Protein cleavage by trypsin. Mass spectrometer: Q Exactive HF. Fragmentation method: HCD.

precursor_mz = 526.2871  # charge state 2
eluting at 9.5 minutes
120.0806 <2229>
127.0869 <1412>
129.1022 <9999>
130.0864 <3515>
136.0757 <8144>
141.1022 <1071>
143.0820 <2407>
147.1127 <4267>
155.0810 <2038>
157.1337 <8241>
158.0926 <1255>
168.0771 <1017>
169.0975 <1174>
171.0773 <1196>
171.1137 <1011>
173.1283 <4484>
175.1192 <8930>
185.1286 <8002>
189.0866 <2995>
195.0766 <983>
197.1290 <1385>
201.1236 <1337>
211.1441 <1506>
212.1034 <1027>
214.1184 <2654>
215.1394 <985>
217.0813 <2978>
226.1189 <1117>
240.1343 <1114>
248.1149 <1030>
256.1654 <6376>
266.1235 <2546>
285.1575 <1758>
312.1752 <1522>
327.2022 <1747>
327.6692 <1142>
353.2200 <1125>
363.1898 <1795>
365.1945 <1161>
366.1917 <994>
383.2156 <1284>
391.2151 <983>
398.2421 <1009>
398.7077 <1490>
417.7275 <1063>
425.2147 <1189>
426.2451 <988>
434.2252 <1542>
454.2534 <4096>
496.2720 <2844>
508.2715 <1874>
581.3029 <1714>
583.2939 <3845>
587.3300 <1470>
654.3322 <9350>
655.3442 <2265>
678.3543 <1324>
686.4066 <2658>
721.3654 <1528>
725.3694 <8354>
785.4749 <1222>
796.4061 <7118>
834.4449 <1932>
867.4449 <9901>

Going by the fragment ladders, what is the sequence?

Precursor (2+) at m/z 526.2871: neutral mass 1050.560 Da.

y ions, from the C-terminus, starting at water plus a proton (19.018):
y1 175.1192: +156.1014 = R
y2 312.1752: +137.0560 = H
y3 383.2156: +71.0404 = A
y4 454.2534: +71.0378 = A
y5 583.2939: +129.0405 = E
y6 654.3322: +71.0383 = A
y7 725.3694: +71.0372 = A
y8 796.4061: +71.0367 = A
y9 867.4449: +71.0388 = A
Spacing between the final y ion and MH+: 184.12 = a gap (could be A + L/I, in either order)

The b series is read from the N-terminus and starts from a proton (1.007):
b2 185.1286: +184.1213 = a gap (could be A + L/I, in either order)
b3 256.1654: +71.0368 = A
b4 327.2022: +71.0368 = A
b5 398.2421: +71.0399 = A

Sequence with mass gaps: <184.1213>AAAAEAAHR.

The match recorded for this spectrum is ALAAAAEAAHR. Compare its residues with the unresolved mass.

184.1213 = AL (calculated 184.121)
Whole peptide: calculated 1050.557 Da, measured 1050.560.

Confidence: very strong, 99%
Peak identities: 143.08 -> int AA; 157.13 -> a2; 158.09 -> y1-NH3; 175.12 -> y1; 185.13 -> b2; 214.12 -> int AAA; 256.17 -> b3; 285.16 -> int AAAA; 312.18 -> y2; 327.20 -> b4; 327.67 -> y6 2+; 363.19 -> y7 2+; 366.19 -> y3-NH3; 383.22 -> y3; 398.24 -> b5; 398.71 -> y8 2+; 434.23 -> y9 2+; 454.25 -> y4; 583.29 -> y5; 654.33 -> y6; 725.37 -> y7; 796.41 -> y8; 867.44 -> y9